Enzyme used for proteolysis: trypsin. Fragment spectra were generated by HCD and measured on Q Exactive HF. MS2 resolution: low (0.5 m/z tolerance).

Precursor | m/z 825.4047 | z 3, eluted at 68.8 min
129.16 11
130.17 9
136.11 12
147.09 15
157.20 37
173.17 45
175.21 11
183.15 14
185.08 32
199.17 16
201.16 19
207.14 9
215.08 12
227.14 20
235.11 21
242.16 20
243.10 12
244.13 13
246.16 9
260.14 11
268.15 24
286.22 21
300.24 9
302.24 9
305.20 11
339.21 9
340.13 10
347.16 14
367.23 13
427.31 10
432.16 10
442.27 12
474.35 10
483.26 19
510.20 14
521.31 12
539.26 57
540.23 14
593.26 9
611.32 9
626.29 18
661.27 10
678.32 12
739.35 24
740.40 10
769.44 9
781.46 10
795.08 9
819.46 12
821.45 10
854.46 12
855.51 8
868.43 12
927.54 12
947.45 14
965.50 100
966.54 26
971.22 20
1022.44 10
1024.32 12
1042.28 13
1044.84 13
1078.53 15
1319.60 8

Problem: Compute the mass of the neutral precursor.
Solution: Subtract 1.00728 from the m/z and multiply the result by 3: 2473.192 Da.

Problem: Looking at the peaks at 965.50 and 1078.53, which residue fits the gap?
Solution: The interval measures 113.03 and matches leucine or isoleucine (L/I), residue mass 113.08.

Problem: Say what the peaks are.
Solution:
147.09  y1
305.20  y3
442.27  y4
539.26  y5
626.29  y6
739.35  y7
868.43  y8
965.50  y9
483.26  y9(2+)
1078.53  y10
1319.60  y12
1022.44  y18(2+)
173.17  b2
432.16  b4
1042.28  b9
947.45  y9-H2O
1024.32  b9-H2O
795.08  b14-H2O(2+)
971.22  b8 or y17(2+)
819.46  precursor-H2O(3+)
136.11  imm(Y)
540.23  y5+i
740.40  y7+i
966.54  y9+i

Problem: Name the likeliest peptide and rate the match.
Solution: ATMQTYC[Carbamidomethyl]DAILQIPELSPHSAK
Certainty: high, 99%
Runners-up: none found

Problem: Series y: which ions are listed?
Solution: y1, y3, y4, y5, y6, y7, y8, y9, y10, y12 and y18.

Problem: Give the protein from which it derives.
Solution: Conserved oligomeric Golgi complex subunit 7 (COG7, P83436), residues 688 to 709.